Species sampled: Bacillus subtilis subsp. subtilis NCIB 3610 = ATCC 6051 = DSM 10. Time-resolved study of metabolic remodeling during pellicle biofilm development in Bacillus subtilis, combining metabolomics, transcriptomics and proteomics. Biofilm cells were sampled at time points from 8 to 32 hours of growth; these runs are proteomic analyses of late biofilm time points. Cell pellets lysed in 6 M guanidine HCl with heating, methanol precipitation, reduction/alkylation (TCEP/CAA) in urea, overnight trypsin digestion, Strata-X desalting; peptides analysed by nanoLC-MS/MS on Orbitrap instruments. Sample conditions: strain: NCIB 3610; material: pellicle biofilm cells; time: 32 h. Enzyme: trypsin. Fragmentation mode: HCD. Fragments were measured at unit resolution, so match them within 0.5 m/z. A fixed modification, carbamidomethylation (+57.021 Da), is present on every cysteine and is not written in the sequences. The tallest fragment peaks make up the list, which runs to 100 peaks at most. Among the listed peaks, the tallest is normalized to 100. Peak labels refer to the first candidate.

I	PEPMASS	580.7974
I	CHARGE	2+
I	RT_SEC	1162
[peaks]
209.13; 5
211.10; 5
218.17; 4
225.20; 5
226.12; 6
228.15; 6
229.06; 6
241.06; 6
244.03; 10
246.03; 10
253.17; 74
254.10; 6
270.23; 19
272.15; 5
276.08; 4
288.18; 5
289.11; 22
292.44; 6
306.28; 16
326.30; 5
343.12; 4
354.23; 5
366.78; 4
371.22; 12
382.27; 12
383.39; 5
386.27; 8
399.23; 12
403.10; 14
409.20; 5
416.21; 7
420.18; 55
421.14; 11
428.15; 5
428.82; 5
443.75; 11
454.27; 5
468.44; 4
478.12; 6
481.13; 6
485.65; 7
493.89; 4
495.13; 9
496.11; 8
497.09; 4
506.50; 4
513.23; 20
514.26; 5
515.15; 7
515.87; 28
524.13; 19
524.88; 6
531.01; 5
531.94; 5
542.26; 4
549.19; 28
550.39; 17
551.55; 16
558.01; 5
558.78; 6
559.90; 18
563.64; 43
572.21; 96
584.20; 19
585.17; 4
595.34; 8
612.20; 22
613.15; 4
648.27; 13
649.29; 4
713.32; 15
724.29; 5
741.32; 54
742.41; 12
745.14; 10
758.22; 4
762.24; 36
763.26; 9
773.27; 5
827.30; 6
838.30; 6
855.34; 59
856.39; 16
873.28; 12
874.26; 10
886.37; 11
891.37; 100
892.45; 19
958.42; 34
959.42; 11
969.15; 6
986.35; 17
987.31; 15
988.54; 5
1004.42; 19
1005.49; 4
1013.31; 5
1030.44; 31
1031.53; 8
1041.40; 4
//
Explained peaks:
mz,ion
420.18,y3 +NMR
549.19,y4 +E
648.27,y5 +V
762.24,y6 +N
891.37,y7 +E
270.23,b2 +IR
399.23,b3 +E
513.23,b4 +N
612.20,b5 +V
741.32,b6 +E
855.34,b7 +N
986.35,b8 +M
288.18,y2-H2O
289.11,y2-NH3
403.10,y3-NH3
1030.44,y8-NH3
253.17,b2-NH3
495.13,b4-H2O
595.34,b5-NH3
724.29,b6-NH3
838.30,b7-NH3
371.22,a3
713.32,a6
572.21,p-H2O²⁺
421.14,y3+i
514.26,b4+i
613.15,b5+i
649.29,y5+i
742.41,b6+i
763.26,y6+i
856.39,b7+i
892.45,y7+i
1031.53,y8-NH3+i
Best candidate: IRENVENMR
Confidence: secure
Chemical formula: C46H81N17O16S; Calculated monoisotopic mass: 1159.5768 Da; Bond coverage: 7 of 8; Source protein: Chorismate synthase (aroC, P31104)